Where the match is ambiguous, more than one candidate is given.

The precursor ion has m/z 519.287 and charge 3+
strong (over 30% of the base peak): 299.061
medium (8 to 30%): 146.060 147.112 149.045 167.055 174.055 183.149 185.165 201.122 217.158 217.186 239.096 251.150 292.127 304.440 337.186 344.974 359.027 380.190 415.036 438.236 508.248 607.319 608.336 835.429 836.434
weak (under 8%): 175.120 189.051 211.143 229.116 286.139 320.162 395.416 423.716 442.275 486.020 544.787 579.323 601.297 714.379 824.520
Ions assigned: 147.11 -> y(1)+ | 337.19 -> y(2)+ | 438.24 -> y(3)+ | 608.34 -> y(5)+ | 251.15 -> b(2)+ | 380.19 -> b(3)+ | 508.25 -> b(4)+ | 607.32 -> b(5)+ | 835.43 -> b(7)+ | 320.16 -> y(2)-NH3+ | 579.32 -> a(5)+ | 286.14 -> internal DLG
Sequence: LHEQVLDLGLTW[Trp->Kynurenin]K
Estimated confidence: strong
PTMs: oxidation to kynurenine on W12
Calculated monoisotopic mass: 1554.8406 Da
Explained intensity: 28%
Bond coverage: 9 of 12
Protein: Activating signal cointegrator 1 complex subunit 3 (ASCC3, Q8N3C0)
Location: 36-48
Neutral mass: 1554.839 Da
Order not shown by the fragments: L1-H2, L6-D7, G9-L10

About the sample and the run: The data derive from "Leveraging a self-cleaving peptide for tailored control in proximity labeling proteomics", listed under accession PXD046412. Source species: Homo sapiens. Sample details: material: cells; extract: streptavidin pull-down of biotinylated proteins. Protease: trypsin. Measured on Q Exactive HF. Where isotope peaks gave a fragment's charge, it was converted to its singly charged m/z.